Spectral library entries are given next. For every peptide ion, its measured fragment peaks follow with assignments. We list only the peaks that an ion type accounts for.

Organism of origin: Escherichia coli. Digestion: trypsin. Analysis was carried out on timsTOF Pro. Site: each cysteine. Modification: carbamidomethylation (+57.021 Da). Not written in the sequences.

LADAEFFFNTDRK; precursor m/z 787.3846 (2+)
387.152	5	ADAE internal
418.242	4	y3
500.234	3	b5
616.294	3	y5-NH3
637.822	6	y10²⁺
647.298	5	b6
730.846	5	y12²⁺
780.401	12	y6
794.357	6	b7
910.453	5	y7-NH3
927.452	8	y7
1074.528	9	y8
1203.575	11	y9
1389.648	14	y11
1573.753	100	precursor
Match probability: 99%

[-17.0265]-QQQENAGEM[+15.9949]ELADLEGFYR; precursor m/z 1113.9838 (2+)
338.184	16	y2
368.155	25	b3
406.126	8	EM[+15.9949]E internal
497.197	25	b4
542.269	100	y4
593.224	8	b5-H2O
594.215	11	b5-NH3
611.235	22	b5
665.249	9	b6-NH3
671.308	85	y5
682.276	63	b6
739.292	31	b7
784.395	29	y6
868.331	39	b8
899.418	94	y7
930.404	13	y16²⁺
970.455	67	y8
1015.367	28	b9
1083.532	9	y9
1126.391	8	b10-H2O
1212.581	30	y10
1257.493	17	b11
1359.621	22	y11
1443.554	8	b13
1987.887	13	y17
Match probability: 99%

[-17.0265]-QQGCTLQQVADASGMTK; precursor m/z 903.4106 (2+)
436.217	16	y4
523.251	15	y5
540.184	41	b5-H2O
558.195	26	b5
559.261	7	y11-H2O²⁺
594.285	14	y6
653.270	57	b6-H2O
671.278	26	b6
709.314	21	y7
780.351	100	y8
799.337	33	b7
879.417	64	y9
909.389	11	b8-H2O
910.367	6	b8-NH3
927.389	8	b8
1007.471	29	y10
1026.460	39	b9
1118.512	15	y11-NH3
1135.543	65	y11
1283.572	6	b12
1349.666	22	y13
Match probability: 99%

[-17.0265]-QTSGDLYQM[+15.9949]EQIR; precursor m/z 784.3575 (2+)
339.132	5	b4-H2O
416.259	17	y3
472.166	82	b5
483.719	5	y7-NH3²⁺
545.304	26	y4
557.253	8	a6
585.249	33	b6
628.341	6	y5-CH4SO
675.304	4	y5-NH3
692.334	47	y5
748.308	13	b7
802.385	13	y6-H2O
820.393	92	y6
876.361	5	b8
983.455	100	y7
1023.405	4	b9
1079.508	6	y8-NH3
1096.526	6	y8
1355.615	16	y11
Match probability: 99%